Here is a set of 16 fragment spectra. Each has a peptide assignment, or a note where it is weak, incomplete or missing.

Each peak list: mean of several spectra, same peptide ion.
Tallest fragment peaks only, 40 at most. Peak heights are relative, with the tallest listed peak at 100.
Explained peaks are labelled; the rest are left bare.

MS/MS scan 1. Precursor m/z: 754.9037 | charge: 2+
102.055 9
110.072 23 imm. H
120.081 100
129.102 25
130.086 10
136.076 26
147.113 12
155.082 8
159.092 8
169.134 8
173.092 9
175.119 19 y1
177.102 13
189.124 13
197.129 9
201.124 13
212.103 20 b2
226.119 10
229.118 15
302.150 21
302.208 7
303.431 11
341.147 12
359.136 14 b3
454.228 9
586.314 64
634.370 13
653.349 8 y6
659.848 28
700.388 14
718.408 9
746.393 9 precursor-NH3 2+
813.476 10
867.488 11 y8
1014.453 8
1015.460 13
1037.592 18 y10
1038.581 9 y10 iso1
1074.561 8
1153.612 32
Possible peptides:
* PNM[Oxidation]IGLTIAVHNGR	0.90
Backbone bonds with an ion: 6 of 13

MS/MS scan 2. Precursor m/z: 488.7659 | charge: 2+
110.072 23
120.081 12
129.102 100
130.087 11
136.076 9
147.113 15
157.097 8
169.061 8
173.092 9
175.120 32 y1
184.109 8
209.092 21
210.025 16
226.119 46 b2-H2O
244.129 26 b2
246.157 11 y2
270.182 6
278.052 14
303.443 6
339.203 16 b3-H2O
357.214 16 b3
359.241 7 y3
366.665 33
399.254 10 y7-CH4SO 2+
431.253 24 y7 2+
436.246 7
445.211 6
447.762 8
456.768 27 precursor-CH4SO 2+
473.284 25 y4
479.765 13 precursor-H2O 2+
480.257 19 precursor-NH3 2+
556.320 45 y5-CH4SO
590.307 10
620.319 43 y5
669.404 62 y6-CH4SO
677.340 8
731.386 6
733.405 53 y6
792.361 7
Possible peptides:
* DKLM[Oxidation]NLAR	0.99
Backbone bonds with an ion: 7 of 7

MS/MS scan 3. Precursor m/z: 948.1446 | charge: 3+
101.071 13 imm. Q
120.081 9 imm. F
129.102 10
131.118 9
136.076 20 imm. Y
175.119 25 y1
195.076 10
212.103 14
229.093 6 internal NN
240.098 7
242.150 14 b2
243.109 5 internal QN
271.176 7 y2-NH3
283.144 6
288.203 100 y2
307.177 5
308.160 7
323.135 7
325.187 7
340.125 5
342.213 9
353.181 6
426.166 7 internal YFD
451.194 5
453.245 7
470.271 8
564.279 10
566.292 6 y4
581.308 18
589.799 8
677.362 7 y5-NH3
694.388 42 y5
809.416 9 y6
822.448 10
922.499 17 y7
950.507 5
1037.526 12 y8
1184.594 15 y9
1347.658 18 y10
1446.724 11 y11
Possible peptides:
* LQM[Carbamidomethyl]QQLQQNNIVYFDLDKYDIR	0.99
Backbone bonds with an ion: 11 of 21

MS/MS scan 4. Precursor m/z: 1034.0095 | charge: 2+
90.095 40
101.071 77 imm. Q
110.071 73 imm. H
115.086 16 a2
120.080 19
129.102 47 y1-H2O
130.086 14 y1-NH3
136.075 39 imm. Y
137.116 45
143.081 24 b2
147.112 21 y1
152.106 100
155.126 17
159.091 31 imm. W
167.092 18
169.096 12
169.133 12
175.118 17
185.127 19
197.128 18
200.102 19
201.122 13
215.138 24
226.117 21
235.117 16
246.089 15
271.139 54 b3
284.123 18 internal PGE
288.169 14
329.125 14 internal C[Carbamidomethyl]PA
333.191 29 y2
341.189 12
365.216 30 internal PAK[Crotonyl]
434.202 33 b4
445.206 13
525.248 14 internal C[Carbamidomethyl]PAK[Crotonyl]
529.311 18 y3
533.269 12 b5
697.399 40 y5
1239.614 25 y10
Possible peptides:
* AAQYVASHPGEVC[Carbamidomethyl]PAK[Crotonyl]WK	0.95
Backbone bonds with an ion: 9 of 17

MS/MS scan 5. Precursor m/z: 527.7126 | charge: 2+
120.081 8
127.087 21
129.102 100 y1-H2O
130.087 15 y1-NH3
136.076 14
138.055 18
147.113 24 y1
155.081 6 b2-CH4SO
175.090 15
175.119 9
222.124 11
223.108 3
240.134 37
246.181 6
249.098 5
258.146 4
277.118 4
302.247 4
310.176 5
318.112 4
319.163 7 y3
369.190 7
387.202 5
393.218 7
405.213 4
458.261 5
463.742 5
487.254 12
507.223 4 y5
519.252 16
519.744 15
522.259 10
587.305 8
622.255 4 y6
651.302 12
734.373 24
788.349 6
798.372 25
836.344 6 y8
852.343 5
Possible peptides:
* AM[Oxidation]DVDGMGDK	0.85
Backbone bonds with an ion: 5 of 9

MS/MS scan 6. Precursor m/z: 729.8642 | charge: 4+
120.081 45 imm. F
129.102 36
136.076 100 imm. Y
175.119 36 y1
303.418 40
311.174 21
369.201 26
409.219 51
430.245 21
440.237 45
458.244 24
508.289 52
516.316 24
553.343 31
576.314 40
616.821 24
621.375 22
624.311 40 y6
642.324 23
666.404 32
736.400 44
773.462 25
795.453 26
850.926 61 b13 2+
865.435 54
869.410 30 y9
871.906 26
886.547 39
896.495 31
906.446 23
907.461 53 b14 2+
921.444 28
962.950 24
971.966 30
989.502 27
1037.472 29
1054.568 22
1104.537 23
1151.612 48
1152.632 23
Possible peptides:
* ELLHYC[Carbamidomethyl]LEREIPFLYASSAATYGGR	0.60

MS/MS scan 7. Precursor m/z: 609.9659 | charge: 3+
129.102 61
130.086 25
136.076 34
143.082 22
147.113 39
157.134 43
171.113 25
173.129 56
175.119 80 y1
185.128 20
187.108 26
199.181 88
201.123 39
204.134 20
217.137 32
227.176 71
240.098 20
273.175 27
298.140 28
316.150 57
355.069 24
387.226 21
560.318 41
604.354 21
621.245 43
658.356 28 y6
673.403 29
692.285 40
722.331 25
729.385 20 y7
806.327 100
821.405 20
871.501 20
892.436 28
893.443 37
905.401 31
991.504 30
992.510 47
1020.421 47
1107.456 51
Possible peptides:
* QAELQQTNDAATVADPR	0.60

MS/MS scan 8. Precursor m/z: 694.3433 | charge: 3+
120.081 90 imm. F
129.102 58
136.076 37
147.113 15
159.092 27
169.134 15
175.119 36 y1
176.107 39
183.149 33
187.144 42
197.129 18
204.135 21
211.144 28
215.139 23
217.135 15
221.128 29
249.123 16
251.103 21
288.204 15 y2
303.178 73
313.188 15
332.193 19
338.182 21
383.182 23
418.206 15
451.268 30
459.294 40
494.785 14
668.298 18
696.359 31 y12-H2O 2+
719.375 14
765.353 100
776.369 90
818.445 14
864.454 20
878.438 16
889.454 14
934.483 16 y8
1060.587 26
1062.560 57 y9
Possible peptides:
* MTRPGEFTVQADSIEMIR	0.60

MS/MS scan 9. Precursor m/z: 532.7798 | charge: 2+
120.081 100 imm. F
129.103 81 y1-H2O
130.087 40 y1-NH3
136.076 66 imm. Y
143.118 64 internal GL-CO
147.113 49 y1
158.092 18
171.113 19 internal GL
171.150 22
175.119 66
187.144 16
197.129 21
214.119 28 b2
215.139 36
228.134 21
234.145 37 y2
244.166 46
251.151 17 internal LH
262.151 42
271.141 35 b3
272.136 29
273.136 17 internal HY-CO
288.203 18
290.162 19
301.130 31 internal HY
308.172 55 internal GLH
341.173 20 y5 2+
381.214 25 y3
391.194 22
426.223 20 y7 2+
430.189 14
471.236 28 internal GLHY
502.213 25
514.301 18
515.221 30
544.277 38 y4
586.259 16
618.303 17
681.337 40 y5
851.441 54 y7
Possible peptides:
* [Carbamyl]-AVGLHYFSK	0.99
Backbone bonds with an ion: 7 of 8

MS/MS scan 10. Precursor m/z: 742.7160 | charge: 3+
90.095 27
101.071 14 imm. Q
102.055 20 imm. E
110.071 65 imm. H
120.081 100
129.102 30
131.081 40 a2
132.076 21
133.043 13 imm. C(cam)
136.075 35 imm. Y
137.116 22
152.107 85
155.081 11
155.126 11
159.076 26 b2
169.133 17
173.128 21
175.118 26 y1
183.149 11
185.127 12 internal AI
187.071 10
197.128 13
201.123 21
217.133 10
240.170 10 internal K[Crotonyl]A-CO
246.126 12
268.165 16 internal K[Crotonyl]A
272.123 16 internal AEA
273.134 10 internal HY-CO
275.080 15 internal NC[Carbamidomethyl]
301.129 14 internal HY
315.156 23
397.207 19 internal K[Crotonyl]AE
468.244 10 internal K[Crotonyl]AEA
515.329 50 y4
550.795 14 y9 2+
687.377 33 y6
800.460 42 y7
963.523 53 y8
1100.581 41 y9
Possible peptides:
* SANC[Carbamidomethyl]LK[Crotonyl]AEAIHYIGDLVQR	0.90
Backbone bonds with an ion: 7 of 18

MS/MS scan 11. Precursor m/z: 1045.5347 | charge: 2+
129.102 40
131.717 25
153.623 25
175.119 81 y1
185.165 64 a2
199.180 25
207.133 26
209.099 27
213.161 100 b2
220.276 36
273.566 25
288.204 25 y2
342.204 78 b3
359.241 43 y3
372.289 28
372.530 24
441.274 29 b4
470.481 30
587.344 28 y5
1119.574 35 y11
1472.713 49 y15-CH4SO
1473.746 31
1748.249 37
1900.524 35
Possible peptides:
* IVEVLGDNMGTGM[Oxidation]AVDIALR	0.85
* IVEVLGDNM[Oxidation]GTGMAVDIALR	0.05
The doubt is over which residue is modified.
Backbone bonds with an ion: 8 of 19

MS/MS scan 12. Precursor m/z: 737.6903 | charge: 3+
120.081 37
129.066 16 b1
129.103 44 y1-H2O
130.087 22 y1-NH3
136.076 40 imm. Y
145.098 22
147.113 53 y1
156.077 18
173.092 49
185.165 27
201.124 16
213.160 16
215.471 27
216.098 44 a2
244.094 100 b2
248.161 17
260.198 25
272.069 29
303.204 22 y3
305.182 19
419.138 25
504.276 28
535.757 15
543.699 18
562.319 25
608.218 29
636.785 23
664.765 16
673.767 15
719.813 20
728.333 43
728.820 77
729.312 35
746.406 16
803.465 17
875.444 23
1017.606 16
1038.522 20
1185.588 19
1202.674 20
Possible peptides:
* [Carbamidomethyl]-ADIDYNTSEAHTTYGVIGVK	0.35
* AD[Carbamidomethyl]IDYNTSEAHTTYGVIGVK	0.20
The doubt is over which residue is modified.

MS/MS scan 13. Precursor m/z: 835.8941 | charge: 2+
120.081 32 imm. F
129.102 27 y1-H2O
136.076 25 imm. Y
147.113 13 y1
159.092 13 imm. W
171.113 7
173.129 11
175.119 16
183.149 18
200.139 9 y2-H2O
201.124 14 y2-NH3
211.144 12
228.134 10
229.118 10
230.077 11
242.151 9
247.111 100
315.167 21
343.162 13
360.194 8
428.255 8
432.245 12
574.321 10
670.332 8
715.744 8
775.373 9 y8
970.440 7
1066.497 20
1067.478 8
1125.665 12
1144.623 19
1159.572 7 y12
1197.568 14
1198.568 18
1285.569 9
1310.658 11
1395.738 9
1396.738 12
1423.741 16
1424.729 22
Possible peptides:
* GGFSYGDVLGAGEGWAK	0.60

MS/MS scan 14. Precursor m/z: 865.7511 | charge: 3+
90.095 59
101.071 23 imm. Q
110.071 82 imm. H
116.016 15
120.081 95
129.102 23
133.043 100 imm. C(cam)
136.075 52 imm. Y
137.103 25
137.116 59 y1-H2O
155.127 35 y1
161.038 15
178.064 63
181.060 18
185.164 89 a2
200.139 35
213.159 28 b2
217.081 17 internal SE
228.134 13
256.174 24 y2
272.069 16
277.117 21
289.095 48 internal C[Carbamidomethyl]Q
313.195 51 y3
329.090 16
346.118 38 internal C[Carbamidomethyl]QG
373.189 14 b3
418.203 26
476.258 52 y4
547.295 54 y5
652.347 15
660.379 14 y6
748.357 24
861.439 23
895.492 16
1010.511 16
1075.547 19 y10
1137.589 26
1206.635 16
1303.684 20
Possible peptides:
* VIC[Carbamidomethyl]QGFTGSQGTFHSEQAIAYGTK[Label:13C(6)15N(2)]	0.90
Backbone bonds with an ion: 9 of 23

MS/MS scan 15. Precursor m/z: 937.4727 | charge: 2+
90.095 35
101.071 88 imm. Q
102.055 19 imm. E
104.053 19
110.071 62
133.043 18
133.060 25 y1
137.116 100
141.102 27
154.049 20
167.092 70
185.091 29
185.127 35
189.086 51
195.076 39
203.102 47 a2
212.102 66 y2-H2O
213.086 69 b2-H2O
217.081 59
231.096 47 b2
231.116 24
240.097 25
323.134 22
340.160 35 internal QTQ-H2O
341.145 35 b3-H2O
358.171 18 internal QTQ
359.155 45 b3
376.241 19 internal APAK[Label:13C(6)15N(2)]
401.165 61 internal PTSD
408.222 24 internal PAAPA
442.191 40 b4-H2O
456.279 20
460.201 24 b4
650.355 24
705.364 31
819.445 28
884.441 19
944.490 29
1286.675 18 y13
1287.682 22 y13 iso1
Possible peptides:
* TEQTQPAAPAK[Label:13C(6)15N(2)]PTSDIPN	0.90
Backbone bonds with an ion: 5 of 17

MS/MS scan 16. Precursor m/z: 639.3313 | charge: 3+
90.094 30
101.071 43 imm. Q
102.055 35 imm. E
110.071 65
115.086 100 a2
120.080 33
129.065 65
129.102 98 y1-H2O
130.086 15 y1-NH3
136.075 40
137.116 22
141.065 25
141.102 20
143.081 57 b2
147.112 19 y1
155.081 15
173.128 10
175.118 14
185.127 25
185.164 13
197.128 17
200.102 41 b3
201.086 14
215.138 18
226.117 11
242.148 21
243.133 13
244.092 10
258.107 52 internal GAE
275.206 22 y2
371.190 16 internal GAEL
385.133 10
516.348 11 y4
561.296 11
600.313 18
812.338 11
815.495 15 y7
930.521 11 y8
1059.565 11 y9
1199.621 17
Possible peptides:
* AAGAELVGM[Carbamidomethyl]EDLADQIKK	0.80
* AAGAE[Carbamidomethyl]LVGMEDLADQIKK	0.10
The doubt is over which residue is modified.

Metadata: Source organism: Escherichia coli. Spectra were acquired by HCD fragmentation.